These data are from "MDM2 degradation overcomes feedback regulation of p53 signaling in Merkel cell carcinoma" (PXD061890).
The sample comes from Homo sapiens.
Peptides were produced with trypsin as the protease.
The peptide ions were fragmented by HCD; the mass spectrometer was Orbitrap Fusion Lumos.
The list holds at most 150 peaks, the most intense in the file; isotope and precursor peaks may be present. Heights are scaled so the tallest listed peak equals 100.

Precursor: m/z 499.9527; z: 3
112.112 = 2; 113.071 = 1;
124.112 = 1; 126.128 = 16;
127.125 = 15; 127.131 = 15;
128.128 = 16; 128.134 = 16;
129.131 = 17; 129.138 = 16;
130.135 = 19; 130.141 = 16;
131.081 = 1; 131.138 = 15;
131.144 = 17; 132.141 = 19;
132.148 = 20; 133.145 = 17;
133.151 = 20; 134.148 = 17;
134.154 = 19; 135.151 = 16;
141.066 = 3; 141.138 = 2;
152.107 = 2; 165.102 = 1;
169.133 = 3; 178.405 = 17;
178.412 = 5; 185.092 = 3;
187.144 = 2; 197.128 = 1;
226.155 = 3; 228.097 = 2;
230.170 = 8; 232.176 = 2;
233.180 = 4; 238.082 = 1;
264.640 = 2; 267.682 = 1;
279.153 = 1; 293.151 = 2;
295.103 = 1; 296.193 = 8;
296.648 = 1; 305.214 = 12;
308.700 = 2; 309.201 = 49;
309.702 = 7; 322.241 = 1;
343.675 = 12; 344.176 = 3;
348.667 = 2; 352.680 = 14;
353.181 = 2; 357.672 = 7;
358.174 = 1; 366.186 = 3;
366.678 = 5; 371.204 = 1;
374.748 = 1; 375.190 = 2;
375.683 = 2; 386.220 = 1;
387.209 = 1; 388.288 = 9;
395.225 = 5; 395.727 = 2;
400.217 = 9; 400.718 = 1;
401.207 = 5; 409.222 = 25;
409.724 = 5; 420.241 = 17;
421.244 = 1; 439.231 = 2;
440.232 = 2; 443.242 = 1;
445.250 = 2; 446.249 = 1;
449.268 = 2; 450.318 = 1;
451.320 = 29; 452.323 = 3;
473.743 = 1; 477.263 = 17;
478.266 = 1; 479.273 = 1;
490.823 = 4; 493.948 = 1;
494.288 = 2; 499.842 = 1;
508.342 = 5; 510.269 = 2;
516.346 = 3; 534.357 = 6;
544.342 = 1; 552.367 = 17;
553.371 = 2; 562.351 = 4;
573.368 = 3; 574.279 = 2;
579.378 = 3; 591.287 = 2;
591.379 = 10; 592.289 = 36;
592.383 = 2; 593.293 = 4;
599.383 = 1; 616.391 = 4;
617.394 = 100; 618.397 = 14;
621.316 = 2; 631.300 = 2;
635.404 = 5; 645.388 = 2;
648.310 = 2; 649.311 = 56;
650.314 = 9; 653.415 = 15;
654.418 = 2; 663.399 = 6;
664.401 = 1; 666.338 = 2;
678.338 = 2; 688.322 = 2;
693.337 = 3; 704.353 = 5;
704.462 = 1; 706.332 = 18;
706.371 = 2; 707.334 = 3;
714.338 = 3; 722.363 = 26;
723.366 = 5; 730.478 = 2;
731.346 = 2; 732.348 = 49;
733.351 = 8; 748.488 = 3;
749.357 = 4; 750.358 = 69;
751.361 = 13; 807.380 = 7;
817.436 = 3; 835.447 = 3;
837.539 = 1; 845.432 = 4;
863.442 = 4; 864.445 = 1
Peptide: (tmtpro)-DGDGTIT(-h2o)TK(tmtpro), 60% / (tmtpro)-DGDGTITT(-h2o)K(tmtpro), 25%
Protein: Calmodulin-1 (CALM1, P0DP23) | Location: 23-31 | Species: Homo sapiens | Neutral mass: 1496.836 Da
Interpreted peaks (top candidate): 126.128 reporter, 127.125 reporter, 127.131 reporter, 128.128 reporter, 128.134 reporter, 129.131 reporter, 129.138 reporter, 130.135 reporter, 130.141 reporter, 131.138 reporter, 131.144 reporter, 132.141 reporter, 132.148 reporter, 133.145 reporter, 133.151 reporter, 134.148 reporter, 134.154 reporter, 135.151 reporter, 169.133 int. IT(-h2o)-CO, 185.092 int. T(-h2o)T, 197.128 int. IT(-h2o), 267.682 y2-H2O++, 305.214 cleaved tag, 309.201 y3-H2O++, 309.702 y3-H2O++ isotope, 374.748 y4++, 420.241 b1, 421.244 b1 isotope, 449.268 a2, 451.320 y1, 452.323 y1 isotope, 477.263 b2, 478.266 b2 isotope, 493.948 precursor-H2O+++, 534.357 y2-H2O, 552.367 y2, 553.371 y2 isotope, 574.279 b3-H2O, 592.289 b3, 593.293 b3 isotope, 617.394 y3-H2O, 618.397 y3-H2O isotope, 621.316 a4, 631.300 b4-H2O, 635.404 y3, 649.311 b4, 650.314 b4 isotope, 722.363 a5, 723.366 a5 isotope, 730.478 y4-H2O, 732.348 b5-H2O, 733.351 b5-H2O isotope, 748.488 y4, 750.358 b5, 751.361 b5 isotope, 835.447 a6, 845.432 b6-H2O, 863.442 b6, 864.445 b6 isotope